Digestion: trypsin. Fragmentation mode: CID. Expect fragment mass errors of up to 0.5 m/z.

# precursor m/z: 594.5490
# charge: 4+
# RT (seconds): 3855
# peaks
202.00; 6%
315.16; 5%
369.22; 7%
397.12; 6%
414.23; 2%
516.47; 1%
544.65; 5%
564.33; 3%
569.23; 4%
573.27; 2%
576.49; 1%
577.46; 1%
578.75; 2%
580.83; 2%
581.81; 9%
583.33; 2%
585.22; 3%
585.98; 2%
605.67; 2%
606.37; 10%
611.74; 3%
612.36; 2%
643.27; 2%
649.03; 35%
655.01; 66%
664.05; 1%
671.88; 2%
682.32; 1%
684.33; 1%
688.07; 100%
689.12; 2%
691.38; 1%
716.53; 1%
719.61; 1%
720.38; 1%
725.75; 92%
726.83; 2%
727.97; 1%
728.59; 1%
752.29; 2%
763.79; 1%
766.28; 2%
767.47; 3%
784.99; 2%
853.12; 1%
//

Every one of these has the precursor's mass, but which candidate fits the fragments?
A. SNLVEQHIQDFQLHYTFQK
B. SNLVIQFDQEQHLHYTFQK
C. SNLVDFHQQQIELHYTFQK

The answer is A. Number of matched b and y ions: 15 for A, 9 for B and 9 for C.

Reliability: almost certain
Fragment matches:
b2	202.00
b3	315.16
b4-NH3	397.12
y13³⁺	569.23
y9²⁺	606.37
y14³⁺	611.74
a6	643.27
y15³⁺ or y10-H2O²⁺	655.01
y16³⁺	688.07
y17³⁺	725.75